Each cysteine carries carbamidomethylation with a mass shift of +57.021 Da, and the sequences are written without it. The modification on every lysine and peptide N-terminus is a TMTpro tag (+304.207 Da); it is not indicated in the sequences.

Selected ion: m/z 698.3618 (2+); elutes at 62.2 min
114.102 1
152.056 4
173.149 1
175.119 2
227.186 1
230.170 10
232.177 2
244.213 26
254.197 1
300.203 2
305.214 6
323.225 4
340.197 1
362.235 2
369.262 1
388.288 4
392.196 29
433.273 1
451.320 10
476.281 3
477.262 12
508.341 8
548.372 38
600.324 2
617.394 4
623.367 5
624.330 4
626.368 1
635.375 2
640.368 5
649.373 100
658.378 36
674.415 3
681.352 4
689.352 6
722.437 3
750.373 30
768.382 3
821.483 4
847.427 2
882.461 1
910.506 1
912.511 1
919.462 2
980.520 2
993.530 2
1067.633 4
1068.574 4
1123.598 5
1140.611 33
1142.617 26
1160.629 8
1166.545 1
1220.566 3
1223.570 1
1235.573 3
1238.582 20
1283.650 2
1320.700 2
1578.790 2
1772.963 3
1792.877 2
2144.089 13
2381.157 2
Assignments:
parent-H3PO4²⁺: 649.373
y2: 548.372
b5-H3PO4: 750.373
b2: 477.262
y1: 451.320
cleaved tag: 305.214
parent-H2O²⁺: 689.352
y5-H3PO4: 821.483
b3: 624.330
b4: 681.352
y3-H3PO4: 617.394
y4-H3PO4: 674.415
b6-H3PO4: 847.427
y5: 919.462
b1: 362.235
Sequence: GDFGS(ph)PK (almost certain, 99%)
PTMs: phosphorylation on S5 | Molecular formula: C47[13C]14H97N10[15N]4O20P | Monoisotopic mass: 1394.7092 Da | Intensity explained: 43% | Bond coverage: 6 of 6 | Source protein: Damage specific DNA binding protein 1 (Ddb1, A0A494BAF6) | Protein positions: 187-193

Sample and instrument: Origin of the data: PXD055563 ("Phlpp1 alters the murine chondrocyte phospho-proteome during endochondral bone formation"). Sample origin: Mus musculus. Conditions of this sample: material: chondrocytes; extract: phosphopeptide enriched (Fe-NTA); fraction: 09. The protein sample was treated with trypsin for digestion. Mass spectrometer used: Orbitrap Fusion Lumos.